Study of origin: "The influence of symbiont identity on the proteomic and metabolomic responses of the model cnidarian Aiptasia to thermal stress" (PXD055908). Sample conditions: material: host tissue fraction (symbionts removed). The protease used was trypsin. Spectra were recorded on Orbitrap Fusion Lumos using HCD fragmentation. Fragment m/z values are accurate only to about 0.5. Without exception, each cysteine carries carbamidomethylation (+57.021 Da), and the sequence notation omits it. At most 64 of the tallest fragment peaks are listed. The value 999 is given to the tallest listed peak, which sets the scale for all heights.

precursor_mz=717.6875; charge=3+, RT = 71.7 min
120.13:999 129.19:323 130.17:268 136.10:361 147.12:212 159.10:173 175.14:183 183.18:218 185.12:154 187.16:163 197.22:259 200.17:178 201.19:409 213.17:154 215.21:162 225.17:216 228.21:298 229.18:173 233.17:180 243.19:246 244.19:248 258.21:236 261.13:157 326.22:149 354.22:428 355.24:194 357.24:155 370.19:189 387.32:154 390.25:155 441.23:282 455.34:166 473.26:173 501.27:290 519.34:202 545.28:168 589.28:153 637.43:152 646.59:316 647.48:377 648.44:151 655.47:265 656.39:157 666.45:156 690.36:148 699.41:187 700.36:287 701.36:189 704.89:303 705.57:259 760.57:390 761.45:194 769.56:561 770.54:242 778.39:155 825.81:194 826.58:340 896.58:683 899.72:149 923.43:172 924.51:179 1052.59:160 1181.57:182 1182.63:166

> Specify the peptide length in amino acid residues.
Length: 17 residues.

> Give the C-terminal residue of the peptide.
K (lysine).

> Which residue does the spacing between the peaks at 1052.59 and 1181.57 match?
The spacing comes out at 128.98. That corresponds to glutamate (E), residue mass 129.04.

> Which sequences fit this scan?
(pyro)-QLEFLEVQEEYIKDEQK
Assignment confidence: confident

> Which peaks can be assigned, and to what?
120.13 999 immonium F
129.19 323 y1-H2O
130.17 268 unassigned
136.10 361 immonium Y
147.12 212 y1
159.10 173 unassigned
175.14 183 unassigned
183.18 218 unassigned
185.12 154 unassigned
187.16 163 unassigned
197.22 259 a2
200.17 178 unassigned
201.19 409 unassigned
213.17 154 unassigned
215.21 162 unassigned
225.17 216 b2
228.21 298 unassigned
229.18 173 unassigned
233.17 180 unassigned
243.19 246 unassigned
244.19 248 unassigned
258.21 236 y2-NH3
261.13 157 unassigned
326.22 149 a3
354.22 428 b3
355.24 194 unassigned
357.24 155 unassigned
370.19 189 unassigned
387.32 154 y3-NH3
390.25 155 unassigned
441.23 282 unassigned
455.34 166 unassigned
473.26 173 unassigned
501.27 290 b4
519.34 202 y4
545.28 168 unassigned
589.28 153 unassigned
637.43 152 unassigned
646.59 316 y10-H2O^2
647.48 377 y5
648.44 151 y5 iso1
655.47 265 y10^2
656.39 157 unassigned
666.45 156 unassigned
690.36 148 unassigned
699.41 187 unassigned
700.36 287 unassigned
701.36 189 unassigned
704.89 303 y11^2
705.57 259 unassigned
760.57 390 y6
761.45 194 y6 iso1
769.56 561 y12^2
770.54 242 unassigned
778.39 155 unassigned
825.81 194 unassigned
826.58 340 unassigned
896.58 683 unassigned
899.72 149 y14^2
923.43 172 y7
924.51 179 unassigned
1052.59 160 y8
1181.57 182 y9
1182.63 166 y9 iso1